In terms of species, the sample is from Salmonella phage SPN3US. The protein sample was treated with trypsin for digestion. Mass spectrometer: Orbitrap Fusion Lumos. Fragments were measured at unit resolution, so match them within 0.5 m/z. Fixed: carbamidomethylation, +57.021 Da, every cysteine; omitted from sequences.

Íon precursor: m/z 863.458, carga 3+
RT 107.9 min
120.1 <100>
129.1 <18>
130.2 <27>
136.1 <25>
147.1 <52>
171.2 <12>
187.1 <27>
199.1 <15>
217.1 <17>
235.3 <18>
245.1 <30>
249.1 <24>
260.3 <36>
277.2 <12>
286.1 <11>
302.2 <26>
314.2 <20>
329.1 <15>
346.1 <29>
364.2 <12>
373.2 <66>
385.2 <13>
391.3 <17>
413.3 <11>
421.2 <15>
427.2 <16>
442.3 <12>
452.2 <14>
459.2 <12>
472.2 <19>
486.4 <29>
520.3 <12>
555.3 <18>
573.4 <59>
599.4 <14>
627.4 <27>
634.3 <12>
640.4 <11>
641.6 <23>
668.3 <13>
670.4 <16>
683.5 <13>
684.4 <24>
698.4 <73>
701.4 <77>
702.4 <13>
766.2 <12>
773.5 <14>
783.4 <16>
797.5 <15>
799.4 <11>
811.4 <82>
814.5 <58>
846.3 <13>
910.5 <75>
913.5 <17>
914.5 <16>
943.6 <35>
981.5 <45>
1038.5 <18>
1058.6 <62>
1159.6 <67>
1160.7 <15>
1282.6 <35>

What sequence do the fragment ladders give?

Precursor m/z = 863.458, charge = 3+, neutral mass = 2587.352 Da.

y-ion series, C-terminus onward, starting at 19.018 (water plus a proton):
y1 147.1: +128.1 = K/Q
y2 260.3: +113.2 = L/I
y3 373.2: +112.9 = L/I
y4 486.4: +113.2 = L/I
y5 573.4: +87.0 = S
y6 701.4: +128.0 = K/Q
y7 814.5: +113.1 = L/I
y8 943.6: +129.1 = E
y9 1058.6: +115.0 = D
y10 1159.6: +101.0 = T
From the final y ion to the whole peptide (MH+): 1428.8 = a gap (residues unknown)

b ladder, starting at 1.007 for a proton, read from the N-terminus:
b2 277.2: +276.2 = a mass that would fit E + F, or E + M(+15.99), or L/I + Y
b3 391.3: +114.1 = N
b5 627.4: +236.1 = a mass that would fit H + V
b6 698.4: +71.0 = A
b7 811.4: +113.0 = L/I
b8 910.5: +99.1 = V
b? 1038.5: +128.0 = a mass that would fit K/Q, or A + G
b? 1282.6: +244.1 = a mass that would fit D + E, or F + P, or L/I + M, or M(+15.99) + P

Across the two ladders, b 1282.6 to the complement of y 1159.6: 147.2 = F

Combined: [276.2]N[236.1]ALV[128.0][244.1]FTDEL(K/Q)SLLL(K/Q). These steps give only the mass of each gap. Read L as L or I.

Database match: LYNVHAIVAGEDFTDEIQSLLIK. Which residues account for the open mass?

276.2: LY, 276.147 by calculation
236.1: VH, 236.127 by calculation
128.0: AG, 128.059 by calculation
244.1: ED, 244.070 by calculation
The whole peptide comes to 2587.353 Da, against 2587.352 measured.

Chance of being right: 99%
Peaks accounted for: 120.1 is Imm-F | 811.4 is b7 | 701.4 is y6 | 910.5 is b8 | 698.4 is b6 | 1159.6 is y10 | 373.2 is y3 | 1058.6 is y9 | 573.4 is y5 | 814.5 is y7 | 147.1 is y1 | 981.5 is b9 or y18²⁺ | 260.3 is y2 | 1282.6 is b12 | 943.6 is y8 | 486.4 is y4 | 627.4 is b5 | 136.1 is Imm-Y | 249.1 is a2 | 684.4 is y6-NH3 | 314.2 is b5²⁺ | 472.2 is b4-H2O or y8²⁺ | 129.1 is y1-H2O | 1038.5 is b10 | 391.3 is b3 | 783.4 is a7 | 797.5 is y7-NH3 | 1160.7 is y10 13C | 702.4 is y6 13C | 683.5 is y6-H2O | 277.2 is b2 | 766.2 is b14²⁺